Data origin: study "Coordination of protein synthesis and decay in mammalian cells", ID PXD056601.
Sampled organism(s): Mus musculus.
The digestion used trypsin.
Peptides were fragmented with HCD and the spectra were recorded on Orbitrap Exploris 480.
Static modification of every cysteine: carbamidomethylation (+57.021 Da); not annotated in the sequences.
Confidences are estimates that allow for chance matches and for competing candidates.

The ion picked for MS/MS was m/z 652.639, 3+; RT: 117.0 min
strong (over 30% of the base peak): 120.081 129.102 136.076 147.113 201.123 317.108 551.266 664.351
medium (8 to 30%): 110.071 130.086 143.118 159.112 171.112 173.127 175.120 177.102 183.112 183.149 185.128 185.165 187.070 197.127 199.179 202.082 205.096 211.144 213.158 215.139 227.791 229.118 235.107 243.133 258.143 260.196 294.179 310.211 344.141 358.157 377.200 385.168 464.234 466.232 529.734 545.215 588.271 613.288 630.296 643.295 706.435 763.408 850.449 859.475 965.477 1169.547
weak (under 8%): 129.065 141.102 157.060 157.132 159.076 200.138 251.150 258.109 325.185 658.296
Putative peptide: SNDIDLEGFDSVISSTEK
Conf.: 99%
Modified residues: none
Organism: Mus musculus
Measured neutral mass: 1954.895 Da
Ion assignments: y1 at 147.113, y3 at 377.200, y4 at 464.234, y5 at 551.266, y6 at 664.351, y8 at 850.449, y9 at 965.477, b2 at 202.082, b3 at 317.108, b5 at 545.215, b6 at 658.296, y1-H2O at 129.102, y1-NH3 at 130.086, y2-H2O at 258.143, int. EG-CO at 159.076, int. IS-CO at 173.127, int. GF-CO at 177.102, int. IS-H2O at 183.112, int. VI-CO at 185.165, int. EG at 187.070, int. IS at 201.123, int. GF at 205.096, int. VI at 213.158, int. LE-CO at 215.139, int. DI at 229.118, int. LE at 243.133, int. DID at 344.141, int. DLE at 358.157, imm F at 120.081